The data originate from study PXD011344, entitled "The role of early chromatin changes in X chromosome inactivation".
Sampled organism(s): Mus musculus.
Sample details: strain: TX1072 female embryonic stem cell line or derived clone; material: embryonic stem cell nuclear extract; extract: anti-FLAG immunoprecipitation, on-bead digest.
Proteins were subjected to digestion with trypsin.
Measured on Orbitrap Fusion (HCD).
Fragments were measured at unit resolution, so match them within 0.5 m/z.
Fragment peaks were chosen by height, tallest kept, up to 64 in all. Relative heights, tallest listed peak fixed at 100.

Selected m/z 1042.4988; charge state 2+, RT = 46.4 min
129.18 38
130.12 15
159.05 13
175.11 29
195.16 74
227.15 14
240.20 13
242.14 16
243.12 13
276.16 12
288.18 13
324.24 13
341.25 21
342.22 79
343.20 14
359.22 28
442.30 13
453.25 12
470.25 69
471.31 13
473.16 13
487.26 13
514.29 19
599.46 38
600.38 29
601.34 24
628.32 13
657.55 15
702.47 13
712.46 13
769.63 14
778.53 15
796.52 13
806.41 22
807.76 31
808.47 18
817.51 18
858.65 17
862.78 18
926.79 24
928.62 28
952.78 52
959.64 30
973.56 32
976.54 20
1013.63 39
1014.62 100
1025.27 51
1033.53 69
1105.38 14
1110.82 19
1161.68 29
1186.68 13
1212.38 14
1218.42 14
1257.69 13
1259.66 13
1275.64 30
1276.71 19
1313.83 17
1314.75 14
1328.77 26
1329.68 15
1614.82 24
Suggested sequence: GHFQPLENQSECLSPELR
Chance of being right: 99%
Mods: none; Chemical formula: C89H138N26O30S; Bond coverage: 10 of 17; Precursor neutral mass: 2082.983 Da; Stretches of unproven order: G1-H2, P5-E7, Q9-E11, C12-L13, P15-E16
Annotated peaks:
175.11 y1
288.18 y2
514.29 y4
601.34 y5
817.51 y7
1161.68 y10
1275.64 y11
1614.82 y14
807.76 y14++
195.16 b2
342.22 b3
470.25 b4
1257.69 y11-H2O
324.24 b3-H2O
453.25 b4-NH3
442.30 a4
471.31 b4 isotope
1276.71 y11 isotope